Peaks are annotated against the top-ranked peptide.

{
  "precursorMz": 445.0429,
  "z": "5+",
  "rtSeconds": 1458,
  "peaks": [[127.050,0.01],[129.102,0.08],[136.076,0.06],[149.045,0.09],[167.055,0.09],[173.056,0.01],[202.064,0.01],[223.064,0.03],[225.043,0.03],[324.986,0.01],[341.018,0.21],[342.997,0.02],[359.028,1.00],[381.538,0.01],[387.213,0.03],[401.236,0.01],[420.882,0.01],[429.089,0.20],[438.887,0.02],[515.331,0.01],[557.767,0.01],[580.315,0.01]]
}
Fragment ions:
- y4, 515.331
- Y immonium, 136.076
Ranking:
- KELTYQTEEDKKNVVRLQ	possible

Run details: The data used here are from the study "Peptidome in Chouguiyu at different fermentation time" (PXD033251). The sample is from Siniperca chuatsi. Experimental condition: material: fermented fish (Chouguiyu); treatment: spontaneous fermentation; time: 8 days fermentation; extract: peptide extract (0.01 M HCl, ethanol deproteinised). No enzymatic digestion preceded the measurement of these peptides. Spectra were acquired by HCD fragmentation; the instrument was Q Exactive HF.